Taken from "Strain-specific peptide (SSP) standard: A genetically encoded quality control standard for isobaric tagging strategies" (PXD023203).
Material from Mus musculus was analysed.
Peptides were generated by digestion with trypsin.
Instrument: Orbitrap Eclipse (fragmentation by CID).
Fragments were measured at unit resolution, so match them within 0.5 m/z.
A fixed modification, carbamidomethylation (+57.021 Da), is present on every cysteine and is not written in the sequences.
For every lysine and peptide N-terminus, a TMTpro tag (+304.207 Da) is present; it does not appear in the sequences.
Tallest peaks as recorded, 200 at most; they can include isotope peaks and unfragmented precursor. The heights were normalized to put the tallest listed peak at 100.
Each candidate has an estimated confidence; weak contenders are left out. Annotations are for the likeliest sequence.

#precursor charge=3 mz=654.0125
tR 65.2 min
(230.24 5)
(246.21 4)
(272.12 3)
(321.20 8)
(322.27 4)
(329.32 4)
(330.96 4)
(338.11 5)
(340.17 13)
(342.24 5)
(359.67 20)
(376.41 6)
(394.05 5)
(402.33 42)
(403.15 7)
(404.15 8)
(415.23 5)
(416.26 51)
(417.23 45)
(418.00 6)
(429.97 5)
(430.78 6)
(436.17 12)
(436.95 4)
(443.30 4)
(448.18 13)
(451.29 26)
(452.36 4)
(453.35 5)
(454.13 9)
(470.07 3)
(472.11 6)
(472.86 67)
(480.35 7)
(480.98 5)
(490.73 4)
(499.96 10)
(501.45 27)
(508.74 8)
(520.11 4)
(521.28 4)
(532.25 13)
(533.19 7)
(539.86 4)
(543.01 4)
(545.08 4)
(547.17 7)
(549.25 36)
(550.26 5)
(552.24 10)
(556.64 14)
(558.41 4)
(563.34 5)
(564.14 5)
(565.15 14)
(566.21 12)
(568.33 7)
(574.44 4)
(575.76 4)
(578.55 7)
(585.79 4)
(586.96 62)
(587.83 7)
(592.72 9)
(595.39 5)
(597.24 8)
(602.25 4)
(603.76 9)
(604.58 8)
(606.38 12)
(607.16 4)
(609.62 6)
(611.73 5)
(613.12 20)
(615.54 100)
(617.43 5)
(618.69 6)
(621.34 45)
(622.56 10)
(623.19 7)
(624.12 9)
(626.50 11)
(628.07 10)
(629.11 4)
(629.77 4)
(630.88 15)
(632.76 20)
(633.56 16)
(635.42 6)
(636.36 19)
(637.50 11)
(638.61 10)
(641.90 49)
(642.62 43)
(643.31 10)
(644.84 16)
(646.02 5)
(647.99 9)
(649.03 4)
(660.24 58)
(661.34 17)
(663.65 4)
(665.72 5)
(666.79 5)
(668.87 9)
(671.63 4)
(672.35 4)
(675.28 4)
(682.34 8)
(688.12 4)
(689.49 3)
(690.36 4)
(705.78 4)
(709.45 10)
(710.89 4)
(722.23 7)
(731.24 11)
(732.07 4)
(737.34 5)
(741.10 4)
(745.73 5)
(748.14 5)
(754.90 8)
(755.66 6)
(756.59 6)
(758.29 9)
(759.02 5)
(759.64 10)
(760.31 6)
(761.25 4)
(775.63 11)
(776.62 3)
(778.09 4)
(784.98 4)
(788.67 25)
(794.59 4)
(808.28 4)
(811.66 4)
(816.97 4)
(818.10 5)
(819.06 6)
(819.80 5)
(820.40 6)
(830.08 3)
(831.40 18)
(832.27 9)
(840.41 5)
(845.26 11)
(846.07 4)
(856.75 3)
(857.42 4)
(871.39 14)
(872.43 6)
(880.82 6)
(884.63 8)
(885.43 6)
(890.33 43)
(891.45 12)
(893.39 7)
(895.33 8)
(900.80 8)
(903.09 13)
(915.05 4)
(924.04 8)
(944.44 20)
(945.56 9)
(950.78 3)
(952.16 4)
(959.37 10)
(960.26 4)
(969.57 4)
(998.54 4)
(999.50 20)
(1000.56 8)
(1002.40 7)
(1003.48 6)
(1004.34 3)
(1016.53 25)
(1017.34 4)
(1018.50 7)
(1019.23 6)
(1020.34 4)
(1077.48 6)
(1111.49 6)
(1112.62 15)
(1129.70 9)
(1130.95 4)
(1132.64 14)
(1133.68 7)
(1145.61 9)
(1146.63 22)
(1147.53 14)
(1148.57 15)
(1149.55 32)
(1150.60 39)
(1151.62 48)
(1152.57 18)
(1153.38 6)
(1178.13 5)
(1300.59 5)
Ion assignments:
ion	m/z
y2+	246.21
b5++	416.26
b1+	436.17
y4+	448.18
b6++	472.86
b8-H2O++	549.25
y5+	563.34
y12++	565.15
b9++	586.96
b10++	615.54
b3+	621.34
b11-H2O++	641.90
y6-NH3+	643.31
y6+	660.24
y6+ iso1	661.34
y7+	731.24
y7+ iso1	732.07
b5+	831.40
b5+ iso1	832.27
y9+	845.26
y9+ iso1	846.07
b6+	944.44
b6+ iso1	945.56
y10+	959.37
y10+ iso1	960.26
y11+	1016.53
y11+ iso1	1017.34
y12+	1129.70
Match: MANPIIGNGGAPDTTAR
Match probability: 99%
PTMs: only the fixed ones; Calculated monoisotopic mass: 1959.0168 Da; Backbone bonds with an ion: 12 of 16; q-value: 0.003; Protein: Carbamoyl-phosphate synthase [ammonia], mitochondrial (Cps1, Q8C196); Taxon: Mus musculus; Precursor neutral mass: 1959.016 Da; Termini: one end was not made by the enzyme; Residues whose order the peaks leave open: A2-N3, P4-I5, A16-R17